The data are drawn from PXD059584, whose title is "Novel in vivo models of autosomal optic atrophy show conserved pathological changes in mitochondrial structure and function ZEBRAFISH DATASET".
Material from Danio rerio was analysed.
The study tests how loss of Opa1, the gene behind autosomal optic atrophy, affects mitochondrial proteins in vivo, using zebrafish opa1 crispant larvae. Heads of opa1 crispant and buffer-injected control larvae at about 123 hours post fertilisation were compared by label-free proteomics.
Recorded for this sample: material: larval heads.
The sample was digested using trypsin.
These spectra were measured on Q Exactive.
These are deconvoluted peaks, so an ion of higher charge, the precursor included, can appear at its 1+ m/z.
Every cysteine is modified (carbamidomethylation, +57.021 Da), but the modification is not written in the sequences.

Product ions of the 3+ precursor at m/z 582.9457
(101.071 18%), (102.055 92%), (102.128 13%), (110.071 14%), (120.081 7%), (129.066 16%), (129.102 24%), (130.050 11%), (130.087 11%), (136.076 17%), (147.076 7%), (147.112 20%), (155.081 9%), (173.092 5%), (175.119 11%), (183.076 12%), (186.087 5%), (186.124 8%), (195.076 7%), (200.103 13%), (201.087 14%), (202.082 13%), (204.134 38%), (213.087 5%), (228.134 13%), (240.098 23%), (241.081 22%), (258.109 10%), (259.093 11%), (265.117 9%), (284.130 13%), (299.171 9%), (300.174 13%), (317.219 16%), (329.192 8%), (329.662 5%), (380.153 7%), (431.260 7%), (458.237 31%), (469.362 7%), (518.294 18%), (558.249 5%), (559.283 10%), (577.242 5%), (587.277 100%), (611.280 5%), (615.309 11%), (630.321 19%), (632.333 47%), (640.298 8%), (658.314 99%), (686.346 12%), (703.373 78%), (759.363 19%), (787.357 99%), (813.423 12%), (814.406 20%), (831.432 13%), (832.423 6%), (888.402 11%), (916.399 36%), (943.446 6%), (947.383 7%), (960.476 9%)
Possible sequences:
1. RTAEEAEEQANSNLGK 0.99
Molecular formula: C69H115N23O30
Monoisotopic mass: 1745.8180 Da
Bond coverage: 13 of 15
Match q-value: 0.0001
Order not shown by the fragments: R1-A3
Marked peaks:
y1 +K 147.112
y2 +G 204.134
y3 +L 317.219
y4 +N 431.260
y5 +S 518.294
y6 +N 632.333
y7 +A 703.373
y8 +Q 831.432
y9 +E 960.476
b3 +RTA 329.192
b4 +E 458.237
b5 +E 587.277
b6 +A 658.314
b6²⁺ 329.662
b7 +E 787.357
b8 +E 916.399
b10²⁺ +QA 558.249
y1-H2O 129.102
y1-NH3 130.087
y2-H2O 186.124
y6-NH3 615.309
y7-NH3 686.346
y8-H2O 813.423
y8-NH3 814.406
y9-NH3 943.446
b6-H2O 640.298
a5 559.283
a6 630.321
a7 759.363
a8 888.402
TA-H2O internal 155.081
TA internal 173.092
AE-H2O internal 183.076
AN internal 186.087
QA internal 200.103
AE internal 201.087
NS internal 202.082
NL internal 228.134
EQ-H2O internal 240.098
EE-H2O internal 241.081
EQ internal 258.109
EE internal 259.093
Q immonium 101.071
E immonium 102.055